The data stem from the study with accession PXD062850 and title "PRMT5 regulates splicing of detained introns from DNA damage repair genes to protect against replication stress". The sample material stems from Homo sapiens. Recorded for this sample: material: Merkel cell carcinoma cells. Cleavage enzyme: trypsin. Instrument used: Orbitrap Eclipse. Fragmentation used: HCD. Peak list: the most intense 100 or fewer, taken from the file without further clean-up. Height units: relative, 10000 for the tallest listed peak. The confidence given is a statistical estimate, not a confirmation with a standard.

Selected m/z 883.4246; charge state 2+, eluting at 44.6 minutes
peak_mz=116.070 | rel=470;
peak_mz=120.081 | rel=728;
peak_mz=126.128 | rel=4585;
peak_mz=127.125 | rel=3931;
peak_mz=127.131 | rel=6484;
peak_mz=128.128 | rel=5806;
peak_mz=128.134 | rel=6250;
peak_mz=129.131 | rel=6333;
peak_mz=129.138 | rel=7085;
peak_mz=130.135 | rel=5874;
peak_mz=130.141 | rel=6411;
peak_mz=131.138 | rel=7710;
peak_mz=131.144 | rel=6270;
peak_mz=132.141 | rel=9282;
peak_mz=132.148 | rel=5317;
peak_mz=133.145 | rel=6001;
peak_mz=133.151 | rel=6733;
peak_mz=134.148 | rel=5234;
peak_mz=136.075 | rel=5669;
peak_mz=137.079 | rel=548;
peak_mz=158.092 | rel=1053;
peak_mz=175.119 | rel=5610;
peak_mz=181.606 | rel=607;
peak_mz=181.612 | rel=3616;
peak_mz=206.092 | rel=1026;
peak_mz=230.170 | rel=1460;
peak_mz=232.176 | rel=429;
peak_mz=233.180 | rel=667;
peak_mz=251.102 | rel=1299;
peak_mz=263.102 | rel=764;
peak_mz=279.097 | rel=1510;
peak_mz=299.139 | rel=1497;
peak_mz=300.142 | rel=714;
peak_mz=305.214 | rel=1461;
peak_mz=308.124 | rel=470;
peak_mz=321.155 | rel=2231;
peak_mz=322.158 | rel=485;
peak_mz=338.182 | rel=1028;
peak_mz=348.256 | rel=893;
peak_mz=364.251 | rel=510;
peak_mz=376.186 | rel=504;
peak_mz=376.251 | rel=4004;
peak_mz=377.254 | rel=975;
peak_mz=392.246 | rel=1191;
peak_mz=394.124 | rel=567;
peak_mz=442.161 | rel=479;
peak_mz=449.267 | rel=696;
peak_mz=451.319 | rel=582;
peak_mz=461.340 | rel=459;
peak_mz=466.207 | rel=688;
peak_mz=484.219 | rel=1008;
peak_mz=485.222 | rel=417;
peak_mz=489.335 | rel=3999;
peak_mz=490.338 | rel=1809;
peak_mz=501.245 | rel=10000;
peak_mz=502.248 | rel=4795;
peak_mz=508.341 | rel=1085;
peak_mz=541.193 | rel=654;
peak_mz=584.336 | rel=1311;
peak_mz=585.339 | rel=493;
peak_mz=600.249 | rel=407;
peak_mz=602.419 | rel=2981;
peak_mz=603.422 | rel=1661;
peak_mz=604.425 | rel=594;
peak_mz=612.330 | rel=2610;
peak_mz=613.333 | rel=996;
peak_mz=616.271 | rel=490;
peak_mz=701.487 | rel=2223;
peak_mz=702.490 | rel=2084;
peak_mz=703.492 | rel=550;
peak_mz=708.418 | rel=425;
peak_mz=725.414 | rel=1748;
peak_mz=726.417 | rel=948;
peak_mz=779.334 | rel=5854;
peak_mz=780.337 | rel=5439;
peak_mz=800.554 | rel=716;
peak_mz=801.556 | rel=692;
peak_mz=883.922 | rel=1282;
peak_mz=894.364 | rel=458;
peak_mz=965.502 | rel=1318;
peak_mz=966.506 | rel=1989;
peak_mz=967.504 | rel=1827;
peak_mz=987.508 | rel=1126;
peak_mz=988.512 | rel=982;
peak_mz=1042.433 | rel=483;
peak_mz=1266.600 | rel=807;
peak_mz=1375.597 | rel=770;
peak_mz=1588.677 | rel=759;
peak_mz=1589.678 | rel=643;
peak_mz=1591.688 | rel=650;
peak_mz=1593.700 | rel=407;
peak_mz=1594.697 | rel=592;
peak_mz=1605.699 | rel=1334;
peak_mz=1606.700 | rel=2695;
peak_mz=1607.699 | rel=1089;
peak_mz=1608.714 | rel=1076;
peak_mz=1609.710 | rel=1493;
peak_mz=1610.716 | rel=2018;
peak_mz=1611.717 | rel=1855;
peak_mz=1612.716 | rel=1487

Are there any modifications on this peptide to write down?
Yes, namely a TMTpro tag on the N-terminus.

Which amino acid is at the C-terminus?
That is arginine (R).

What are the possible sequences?
  [TMTpro]-SGYIFDYDYYR (prob. 99%)

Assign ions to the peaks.
120.081 F immonium; 126.128 reporter; 127.125 reporter; 127.131 reporter; 128.128 reporter; 128.134 reporter; 129.131 reporter; 129.138 reporter; 130.135 reporter; 130.141 reporter; 131.138 reporter; 131.144 reporter; 132.141 reporter; 132.148 reporter; 133.145 reporter; 133.151 reporter; 134.148 reporter; 136.075 Y immonium; 137.079 Y immonium+i; 158.092 y1-17; 175.119 y1; 251.102 int. DY-28; 263.102 int. FD; 279.097 int. DY; 305.214 cleaved tag; 321.155 y2-17; 322.158 y2-17+i; 338.182 y2; 364.251 a1; 376.186 int. IFD; 392.246 b1; 394.124 int. DYD; 442.161 int. YDY; 449.267 b2; 484.219 y3-17; 485.222 y3-17+i; 501.245 y3; 502.248 y3+i; 541.193 int. FDYD; 584.336 a3; 585.339 a3+i; 612.330 b3; 613.333 b3+i; 616.271 y4; 725.414 b4; 726.417 b4+i; 779.334 y5; 780.337 y5+i; 894.364 y6; 987.508 b6; 988.512 b6+i